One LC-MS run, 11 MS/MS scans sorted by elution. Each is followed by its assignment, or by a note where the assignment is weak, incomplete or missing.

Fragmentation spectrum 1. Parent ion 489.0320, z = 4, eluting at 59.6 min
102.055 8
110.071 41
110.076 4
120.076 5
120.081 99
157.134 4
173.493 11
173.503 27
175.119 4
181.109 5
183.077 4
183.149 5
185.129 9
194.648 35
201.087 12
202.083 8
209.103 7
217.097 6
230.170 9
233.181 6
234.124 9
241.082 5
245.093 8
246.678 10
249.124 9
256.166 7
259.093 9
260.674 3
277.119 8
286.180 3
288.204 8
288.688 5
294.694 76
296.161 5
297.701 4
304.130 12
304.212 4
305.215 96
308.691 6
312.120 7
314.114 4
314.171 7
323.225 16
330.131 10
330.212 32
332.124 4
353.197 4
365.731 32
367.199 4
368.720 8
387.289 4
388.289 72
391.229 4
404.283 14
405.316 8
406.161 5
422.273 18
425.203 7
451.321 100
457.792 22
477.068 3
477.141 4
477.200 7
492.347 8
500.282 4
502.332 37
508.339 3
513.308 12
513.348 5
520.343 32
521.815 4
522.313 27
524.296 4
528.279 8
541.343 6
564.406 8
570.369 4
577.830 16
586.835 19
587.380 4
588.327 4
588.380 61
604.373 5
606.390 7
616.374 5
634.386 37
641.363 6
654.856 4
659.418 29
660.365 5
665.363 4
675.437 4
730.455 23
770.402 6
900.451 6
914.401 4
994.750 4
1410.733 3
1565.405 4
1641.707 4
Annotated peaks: 451.32 y1; 588.38 y2; 294.69 y2^2+; 659.42 y3; 330.21 y3^2+; 730.46 y4; 365.73 y4^2+; 422.27 y5^2+; 457.79 y6^2+; 522.31 y7^2+; 586.84 y8^2+; 660.37 y9^2+; 520.34 b2; 260.67 b2^2+; 634.39 b3; 391.23 b4^2+; 570.37 y2-H2O; 286.18 y2-NH3^2+; 513.31 y7-H2O^2+; 577.83 y8-H2O^2+; 502.33 b2-H2O; 616.37 b3-H2O; 308.69 b3-H2O^2+; 405.32 a1; 492.35 a2; 606.39 a3; 157.13 int. AL-CO; 181.11 int. AH-CO; 183.08 int. EA-H2O; 185.13 int. AL; 201.09 int. EA; 202.08 int. SN; 209.10 int. AH; 241.08 int. EE-H2O; 249.12 int. FE-CO; 256.17 int. ALA; 259.09 int. EE; 277.12 int. FE; 296.16 int. EAL-H2O; 312.12 int. EEA-H2O; 314.17 int. EAL; 330.13 int. EEA; 406.16 int. FEE; 477.20 int. FEEA; 102.06 imm(E); 110.07 imm(H); 120.08 imm(F); 305.22 intact tag
Ranking:
- K[TMTpro]SNFEEALAAHK[TMTpro] (confidence 99%)
Theoretical neutral mass: 1952.0977 Da
Protein: Protein disulfide-isomerase (P4hb, P09103)
Order not shown by the fragments: K1-S2

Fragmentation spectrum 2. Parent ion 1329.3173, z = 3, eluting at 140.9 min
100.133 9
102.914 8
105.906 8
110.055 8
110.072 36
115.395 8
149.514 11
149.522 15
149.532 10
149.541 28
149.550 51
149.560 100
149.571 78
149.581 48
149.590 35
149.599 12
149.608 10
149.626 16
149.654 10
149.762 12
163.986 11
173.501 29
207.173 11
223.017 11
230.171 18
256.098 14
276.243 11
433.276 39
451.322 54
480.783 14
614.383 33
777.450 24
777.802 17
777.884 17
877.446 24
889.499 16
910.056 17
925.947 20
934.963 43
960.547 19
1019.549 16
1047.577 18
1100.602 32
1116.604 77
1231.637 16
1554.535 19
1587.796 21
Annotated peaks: 451.32 y1; 614.38 y2; 777.45 y3; 1019.55 y5; 1116.60 y6; 1231.64 y7; 433.28 b1; 889.50 b5; 960.55 b6; 1047.58 b7; 877.45 b14^2+; 934.96 b15^2+; 1100.60 b8-H2O; 925.95 b15-H2O^2+; 110.07 imm(H)
Ranking:
- [TMTpro]-QLNQTASAPNHTADN[Deamidated]GVGAEEETLDPNQYYK[TMTpro] selected as M+1 (confidence 90%)
Theoretical neutral mass: 3983.9270 Da
Protein: Lysine--tRNA ligase (Kars1, Q99MN1)
Order not shown by the fragments: L2-T5, A8-D14, G16-L24, N27-Q28

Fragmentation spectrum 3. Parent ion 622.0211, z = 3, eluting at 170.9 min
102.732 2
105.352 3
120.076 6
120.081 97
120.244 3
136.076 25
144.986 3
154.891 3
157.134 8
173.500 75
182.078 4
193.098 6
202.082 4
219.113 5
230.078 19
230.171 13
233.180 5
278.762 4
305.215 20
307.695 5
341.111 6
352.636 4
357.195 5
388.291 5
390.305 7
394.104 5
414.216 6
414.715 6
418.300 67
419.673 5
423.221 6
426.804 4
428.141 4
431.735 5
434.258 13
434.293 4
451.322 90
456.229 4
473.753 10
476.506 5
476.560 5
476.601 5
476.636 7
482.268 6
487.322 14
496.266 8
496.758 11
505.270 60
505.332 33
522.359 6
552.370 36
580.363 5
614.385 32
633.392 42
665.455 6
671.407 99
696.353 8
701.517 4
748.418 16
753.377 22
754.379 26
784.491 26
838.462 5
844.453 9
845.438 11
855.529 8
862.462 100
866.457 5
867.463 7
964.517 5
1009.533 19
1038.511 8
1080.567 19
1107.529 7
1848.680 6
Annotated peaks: 451.32 y1; 614.39 y2; 307.70 y2^2+; 671.41 y3; 784.49 y4; 855.53 y5; 418.30 b1; 505.33 b2; 633.39 b3; 748.42 b4; 862.46 b5; 1009.53 b6; 1080.57 b7; 434.29 y1-NH3; 487.32 b2-H2O; 844.45 b5-H2O; 845.44 b5-NH3; 390.31 a1; 202.08 int. N[Deamidated]N-CO; 219.11 int. FA; 230.08 int. N[Deamidated]N; 120.08 imm(F); 136.08 imm(Y); 305.22 intact tag
Ranking:
- [TMTpro]-LSQN[Deamidated]NFALGYK[TMTpro] (confidence 98%)
Theoretical neutral mass: 1863.0387 Da
Protein: Non-selective voltage-gated ion channel VDAC3 (Vdac3, Q60931)
Order not shown by the fragments: none

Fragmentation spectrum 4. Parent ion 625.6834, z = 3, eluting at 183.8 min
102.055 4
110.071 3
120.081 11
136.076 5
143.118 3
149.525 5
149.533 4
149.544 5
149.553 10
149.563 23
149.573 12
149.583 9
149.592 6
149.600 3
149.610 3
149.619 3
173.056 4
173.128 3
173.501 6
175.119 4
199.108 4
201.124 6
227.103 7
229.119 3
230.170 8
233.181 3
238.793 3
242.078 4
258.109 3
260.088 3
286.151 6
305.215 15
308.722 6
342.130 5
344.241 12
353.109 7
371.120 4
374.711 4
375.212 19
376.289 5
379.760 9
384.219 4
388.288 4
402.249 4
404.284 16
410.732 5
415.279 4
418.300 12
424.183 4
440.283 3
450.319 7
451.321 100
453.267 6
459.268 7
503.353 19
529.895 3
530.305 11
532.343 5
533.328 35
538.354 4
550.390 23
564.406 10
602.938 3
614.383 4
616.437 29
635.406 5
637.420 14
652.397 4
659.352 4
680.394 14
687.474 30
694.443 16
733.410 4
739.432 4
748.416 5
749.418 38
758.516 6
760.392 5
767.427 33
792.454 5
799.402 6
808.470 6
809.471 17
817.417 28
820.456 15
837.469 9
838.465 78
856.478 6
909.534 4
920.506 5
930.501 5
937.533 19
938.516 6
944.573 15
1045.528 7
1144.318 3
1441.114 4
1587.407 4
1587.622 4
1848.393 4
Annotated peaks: 451.32 y1; 550.39 y2; 637.42 y3; 694.44 y4; 809.47 y5; 938.52 y6; 418.30 b1; 533.33 b2; 680.39 b3; 767.43 b4; 838.47 b5; 937.53 b6; 920.51 y6-H2O; 749.42 b4-H2O; 820.46 b5-H2O; 652.40 a3; 739.43 a4; 909.53 a6; 173.06 int. N[Deamidated]G; 201.12 int. VE-CO; 229.12 int. VE; 242.08 int. N[Deamidated]GS-H2O; 260.09 int. N[Deamidated]GS; 102.06 imm(E); 120.08 imm(F); 305.22 intact tag
Ranking:
- [TMTpro]-LDFSAVEN[Deamidated]GSVK[TMTpro] (confidence 90%)
Theoretical neutral mass: 1874.0282 Da
Protein: Serine/threonine-protein kinase VRK1 (Vrk1, Q80X41)
Order not shown by the fragments: none

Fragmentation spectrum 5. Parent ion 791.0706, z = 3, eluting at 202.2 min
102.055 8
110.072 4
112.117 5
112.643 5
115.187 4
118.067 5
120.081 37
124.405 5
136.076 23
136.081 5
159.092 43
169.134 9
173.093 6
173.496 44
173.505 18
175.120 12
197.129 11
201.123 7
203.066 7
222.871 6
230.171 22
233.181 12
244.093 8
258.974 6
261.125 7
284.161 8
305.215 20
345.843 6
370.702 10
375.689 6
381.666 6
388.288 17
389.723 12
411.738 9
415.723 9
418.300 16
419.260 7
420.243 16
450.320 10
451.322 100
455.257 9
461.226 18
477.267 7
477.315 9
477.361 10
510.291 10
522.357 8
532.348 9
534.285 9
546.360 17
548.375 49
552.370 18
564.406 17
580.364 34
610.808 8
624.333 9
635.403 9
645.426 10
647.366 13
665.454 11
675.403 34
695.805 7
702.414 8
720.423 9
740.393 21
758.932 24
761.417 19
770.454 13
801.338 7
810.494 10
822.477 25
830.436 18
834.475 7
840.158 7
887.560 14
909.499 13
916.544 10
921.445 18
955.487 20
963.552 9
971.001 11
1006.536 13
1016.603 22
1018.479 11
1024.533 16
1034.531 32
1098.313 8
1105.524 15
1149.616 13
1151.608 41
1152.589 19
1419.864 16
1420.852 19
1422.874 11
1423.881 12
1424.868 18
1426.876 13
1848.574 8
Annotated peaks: 451.32 y1; 580.36 y2; 955.49 y5; 1151.61 y7; 420.24 b1; 534.29 b2; 647.37 b3; 761.42 b4; 921.45 b5; 1034.53 b6; 1006.54 a6; 284.16 int. PVS; 102.06 imm(E); 159.09 imm(W); 305.22 intact tag
Ranking:
- [TMTpro]-N[Deamidated]NINC[Carbamidomethyl]LWPVSC[Carbamidomethyl]QEK[TMTpro] (confidence 70%)
- [TMTpro]-NN[Deamidated]INC[Carbamidomethyl]LWPVSC[Carbamidomethyl]QEK[TMTpro] (confidence 25%)
- [TMTpro]-N[Deamidated]NINC[Carbamidomethyl]LWPVSQC[Carbamidomethyl]EK[TMTpro] (confidence 5%)
Protein: Lymphocyte antigen 6E (Ly6e, Q64253)

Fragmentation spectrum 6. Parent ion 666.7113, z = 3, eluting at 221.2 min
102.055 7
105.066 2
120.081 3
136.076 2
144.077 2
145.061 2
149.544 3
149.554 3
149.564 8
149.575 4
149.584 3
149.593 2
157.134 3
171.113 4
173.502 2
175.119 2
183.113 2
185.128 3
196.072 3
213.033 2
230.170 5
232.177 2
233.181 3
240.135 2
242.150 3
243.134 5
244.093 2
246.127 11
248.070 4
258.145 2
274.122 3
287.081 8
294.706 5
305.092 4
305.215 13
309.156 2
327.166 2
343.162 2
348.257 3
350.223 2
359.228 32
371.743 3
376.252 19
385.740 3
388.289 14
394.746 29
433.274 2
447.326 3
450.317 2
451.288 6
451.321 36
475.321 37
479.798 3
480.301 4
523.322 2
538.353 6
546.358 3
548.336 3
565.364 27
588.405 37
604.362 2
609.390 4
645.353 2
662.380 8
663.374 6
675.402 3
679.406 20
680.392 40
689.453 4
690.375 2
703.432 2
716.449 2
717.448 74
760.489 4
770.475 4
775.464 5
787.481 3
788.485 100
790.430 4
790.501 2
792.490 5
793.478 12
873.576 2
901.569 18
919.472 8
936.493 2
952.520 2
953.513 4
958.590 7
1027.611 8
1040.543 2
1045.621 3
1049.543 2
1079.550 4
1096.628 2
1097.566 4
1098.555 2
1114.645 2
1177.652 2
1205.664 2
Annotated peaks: 451.32 y1; 565.36 y2; 680.39 y3; 793.48 y4; 953.51 y5; 1040.54 y6; 1097.57 y7; 376.25 b1; 475.32 b2; 588.41 b3; 717.45 b4; 788.49 b5; 901.57 b6; 958.59 b7; 1045.62 b8; 1205.66 b9; 548.34 y2-NH3; 662.38 y3-H2O; 775.46 y4-H2O; 1079.55 y7-H2O; 770.48 b5-H2O; 1027.61 b8-H2O; 348.26 a1; 447.33 a2; 689.45 a4; 760.49 a5; 873.58 a6; 1177.65 a9; 145.06 int. GS; 157.13 int. AL-CO; 171.11 int. LG; 185.13 int. AL; 240.14 int. LGS-H2O; 242.15 int. ALG; 243.13 int. LE; 246.13 int. C[Carbamidomethyl]L-CO; 248.07 int. SC[Carbamidomethyl]; 258.15 int. LGS; 274.12 int. C[Carbamidomethyl]L; 287.08 int. GSC[Carbamidomethyl]-H2O; 305.09 int. GSC[Carbamidomethyl]; 343.16 int. LN[Deamidated]N; 102.06 imm(E); 305.22 intact tag
Ranking:
- [TMTpro]-AVLEALGSC[Carbamidomethyl]LN[Deamidated]NK[TMTpro] (confidence 95%)
Theoretical neutral mass: 1997.1113 Da
Protein: Serine hydroxymethyltransferase, cytosolic (Shmt1, P50431)
Order not shown by the fragments: none

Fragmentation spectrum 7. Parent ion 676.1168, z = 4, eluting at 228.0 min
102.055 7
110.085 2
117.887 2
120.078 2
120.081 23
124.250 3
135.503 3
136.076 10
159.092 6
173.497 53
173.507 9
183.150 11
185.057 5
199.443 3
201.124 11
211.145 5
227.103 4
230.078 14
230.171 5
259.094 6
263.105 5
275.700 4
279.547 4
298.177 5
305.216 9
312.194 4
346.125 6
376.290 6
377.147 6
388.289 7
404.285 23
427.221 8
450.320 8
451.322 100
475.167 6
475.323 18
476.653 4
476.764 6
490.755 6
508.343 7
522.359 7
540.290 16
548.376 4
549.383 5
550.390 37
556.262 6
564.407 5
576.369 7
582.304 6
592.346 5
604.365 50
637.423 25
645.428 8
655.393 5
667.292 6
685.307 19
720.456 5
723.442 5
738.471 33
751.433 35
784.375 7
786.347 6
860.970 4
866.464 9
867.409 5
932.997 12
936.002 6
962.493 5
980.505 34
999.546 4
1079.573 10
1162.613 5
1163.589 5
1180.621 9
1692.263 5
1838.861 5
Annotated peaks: 451.32 y1; 550.39 y2; 275.70 y2^2+; 637.42 y3; 738.47 y4; 404.29 b1; 475.32 b2; 604.37 b3; 751.43 b4; 866.46 b5; 980.51 b6; 1079.57 b7; 1180.62 b8; 720.46 y4-H2O; 962.49 b6-H2O; 1162.61 b8-H2O; 1163.59 b8-NH3; 376.29 a1; 576.37 a3; 723.44 a4; 183.15 int. PL-CO; 201.12 int. VT; 211.15 int. PL; 230.08 int. N[Deamidated]N; 259.09 int. EE; 263.11 int. FN[Deamidated]; 298.18 int. VTP; 312.19 int. TPL; 346.13 int. SEE; 377.15 int. FN[Deamidated]N; 427.22 int. PLSE; 475.17 int. SEEE; 556.26 int. PLSEE; 685.31 int. PLSEEE; 102.06 imm(E); 120.08 imm(F); 305.22 intact tag
Ranking:
- [TMTpro]-VAEFN[Deamidated]NVTPLSEEEVTSVK[TMTpro] (confidence 95%)
Theoretical neutral mass: 2700.4355 Da
Protein: Microtubule-associated protein 4 (Map4, P27546)
Order not shown by the fragments: P9-V15

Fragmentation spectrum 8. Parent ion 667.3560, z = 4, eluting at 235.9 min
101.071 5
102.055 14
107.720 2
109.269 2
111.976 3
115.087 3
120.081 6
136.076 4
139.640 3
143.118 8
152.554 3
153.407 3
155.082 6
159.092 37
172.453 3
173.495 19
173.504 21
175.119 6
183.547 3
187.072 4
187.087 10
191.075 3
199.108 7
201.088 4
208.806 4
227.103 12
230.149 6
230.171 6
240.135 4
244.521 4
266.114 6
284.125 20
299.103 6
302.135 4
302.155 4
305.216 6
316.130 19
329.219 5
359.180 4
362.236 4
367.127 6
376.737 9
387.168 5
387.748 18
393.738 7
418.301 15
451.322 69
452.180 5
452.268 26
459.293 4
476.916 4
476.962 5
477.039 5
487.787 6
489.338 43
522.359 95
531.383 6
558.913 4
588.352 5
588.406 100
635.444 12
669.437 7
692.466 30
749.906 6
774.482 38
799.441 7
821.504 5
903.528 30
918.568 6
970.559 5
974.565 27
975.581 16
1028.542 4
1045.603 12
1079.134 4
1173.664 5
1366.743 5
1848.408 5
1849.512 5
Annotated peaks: 451.32 y1; 522.36 y2; 635.44 y3; 692.47 y4; 821.50 y5; 918.57 y6; 975.58 y7; 418.30 b1; 489.34 b2; 588.41 b3; 774.48 b4; 903.53 b5; 974.57 b6; 1045.60 b7; 1173.66 b8; 155.08 int. GP; 187.07 int. EG; 199.11 int. PE-CO; 201.09 int. EA; 227.10 int. PE; 266.11 int. EGP-H2O; 284.13 int. EGP; 316.13 int. WE; 387.17 int. WEA; 101.07 imm(Q); 102.06 imm(E); 159.09 imm(W); 305.22 intact tag
Ranking:
- [TMTpro]-LAVWEAAQN[Deamidated]GTDEGPEGLAK[TMTpro] selected as M+1 (confidence 85%)
- none of these (confidence 15%)
Theoretical neutral mass: 2664.3892 Da
Protein: Ubiquitin-associated protein 2 (Ubap2, Q91VX2)
Order not shown by the fragments: N9-E13

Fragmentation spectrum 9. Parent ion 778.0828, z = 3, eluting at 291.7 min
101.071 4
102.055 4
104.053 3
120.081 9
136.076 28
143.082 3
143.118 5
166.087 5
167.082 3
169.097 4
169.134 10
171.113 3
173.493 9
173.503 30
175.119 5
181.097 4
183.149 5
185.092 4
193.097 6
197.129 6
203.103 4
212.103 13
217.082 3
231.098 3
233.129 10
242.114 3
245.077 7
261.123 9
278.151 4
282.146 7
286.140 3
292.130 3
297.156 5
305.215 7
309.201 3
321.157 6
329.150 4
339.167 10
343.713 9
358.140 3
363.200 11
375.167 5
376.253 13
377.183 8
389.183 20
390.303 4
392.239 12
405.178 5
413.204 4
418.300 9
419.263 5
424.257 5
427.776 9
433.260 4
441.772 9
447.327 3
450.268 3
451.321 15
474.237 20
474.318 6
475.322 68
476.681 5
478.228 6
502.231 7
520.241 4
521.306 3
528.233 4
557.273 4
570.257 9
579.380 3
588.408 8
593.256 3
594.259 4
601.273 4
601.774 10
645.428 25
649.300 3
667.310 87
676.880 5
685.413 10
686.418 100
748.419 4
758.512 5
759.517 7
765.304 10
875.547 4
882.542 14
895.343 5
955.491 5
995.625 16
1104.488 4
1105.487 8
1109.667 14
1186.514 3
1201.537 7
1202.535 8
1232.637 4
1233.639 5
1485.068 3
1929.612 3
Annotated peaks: 166.09 y1; 329.15 y2; 570.26 y5; 667.31 y6; 376.25 b1; 475.32 b2; 686.42 b4; 882.54 b6; 995.63 b7; 1109.67 b8; 649.30 y6-H2O; 447.33 a2; 242.11 int. PSG; 282.15 int. PPS; 297.16 int. QPA; 339.17 int. PPSG; 375.17 int. NPY; 389.18 int. PYQ; 405.18 int. PSGY; 424.26 int. NPVI; 502.23 int. PPSGY; 521.31 int. PNPVI; 557.27 int. PYQPA; 101.07 imm(Q); 120.08 imm(F); 136.08 imm(Y); 305.22 intact tag
Ranking:
- [TMTpro]-AVPNPVINPYQPAPPSGYF (confidence 99%)
Theoretical neutral mass: 2331.2224 Da
Protein: Polyadenylate-binding protein 1 (Pabpc1, P29341)
Order not shown by the fragments: P3-N4, P5-V6, P9-A13, P15-G17

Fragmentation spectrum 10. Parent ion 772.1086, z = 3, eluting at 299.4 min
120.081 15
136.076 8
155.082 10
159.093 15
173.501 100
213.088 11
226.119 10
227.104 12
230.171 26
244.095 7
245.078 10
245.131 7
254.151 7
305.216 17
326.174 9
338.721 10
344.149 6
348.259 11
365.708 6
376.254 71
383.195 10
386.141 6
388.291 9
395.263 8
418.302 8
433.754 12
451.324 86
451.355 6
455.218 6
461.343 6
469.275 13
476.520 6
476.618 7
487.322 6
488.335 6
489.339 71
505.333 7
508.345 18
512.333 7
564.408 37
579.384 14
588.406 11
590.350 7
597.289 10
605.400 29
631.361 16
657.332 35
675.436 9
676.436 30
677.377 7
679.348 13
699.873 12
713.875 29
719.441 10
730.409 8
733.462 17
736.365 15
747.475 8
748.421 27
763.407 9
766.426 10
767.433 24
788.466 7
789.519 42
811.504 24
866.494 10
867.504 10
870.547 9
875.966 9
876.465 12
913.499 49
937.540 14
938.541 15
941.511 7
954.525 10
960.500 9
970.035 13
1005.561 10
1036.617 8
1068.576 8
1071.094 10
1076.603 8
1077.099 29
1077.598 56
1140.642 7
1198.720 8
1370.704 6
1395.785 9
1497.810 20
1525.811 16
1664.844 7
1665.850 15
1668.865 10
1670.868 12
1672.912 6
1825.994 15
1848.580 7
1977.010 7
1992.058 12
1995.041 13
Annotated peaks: 451.32 y1; 564.41 y2; 789.52 y4; 395.26 y4^2+; 1395.79 y9; 1825.99 y12; 913.50 y12^2+; 970.04 y13^2+; 376.25 b1; 489.34 b2; 733.46 b4; 1525.81 b10; 675.44 y3-NH3; 348.26 a1; 461.34 a2; 1497.81 a10; 120.08 imm(F); 159.09 imm(W); 305.22 intact tag
Ranking:
- [TMTpro]-ALPFWNEEIVPQIK[TMTpro] and a sodium ion in place of a proton (+21.982 Da), position not fixed by the fragments (confidence 90%)
Protein: Phosphoglycerate mutase 1 (Pgam1, Q9DBJ1)

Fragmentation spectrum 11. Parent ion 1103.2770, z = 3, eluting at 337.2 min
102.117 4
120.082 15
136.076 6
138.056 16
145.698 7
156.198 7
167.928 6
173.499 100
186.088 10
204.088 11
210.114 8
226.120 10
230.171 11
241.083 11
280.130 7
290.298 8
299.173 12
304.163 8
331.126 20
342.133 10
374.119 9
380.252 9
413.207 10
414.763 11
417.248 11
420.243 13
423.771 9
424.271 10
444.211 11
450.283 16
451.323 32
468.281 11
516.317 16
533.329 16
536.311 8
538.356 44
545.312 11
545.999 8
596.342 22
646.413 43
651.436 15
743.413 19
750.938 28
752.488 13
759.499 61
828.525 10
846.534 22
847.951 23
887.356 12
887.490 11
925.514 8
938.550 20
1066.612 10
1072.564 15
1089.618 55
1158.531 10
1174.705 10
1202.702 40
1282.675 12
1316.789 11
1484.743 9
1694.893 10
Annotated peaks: 451.32 y1; 925.51 y19^3+; 533.33 b2; 646.41 b3; 759.50 b4; 846.53 b5; 828.53 b5-H2O
Ranking:
- [TMTpro]-LDIISEDISELQK[TMTpro]NQTTTM[Oxidation]AK[TMTpro] selected as M+1 (confidence 25%)
- [TMTpro]-LDIISEDISELQK[TMTpro]N[Deamidated]QTTTM[Oxidation]AK[TMTpro] (confidence 25%)
- [TMTpro]-LDIISEDISELQ[Deamidated]K[TMTpro]NQTTTM[Oxidation]AK[TMTpro] (confidence 15%)
- [TMTpro]-LDIISEDISELQK[TMTpro]NQ[Deamidated]TTTM[Oxidation]AK[TMTpro] (confidence 15%)
- none of these (confidence 20%)

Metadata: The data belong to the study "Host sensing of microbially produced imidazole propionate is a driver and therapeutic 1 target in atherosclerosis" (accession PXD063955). Sampled organism(s): Mus musculus. Proteolysis was carried out with trypsin. Instrument: Orbitrap Fusion (fragmentation by HCD).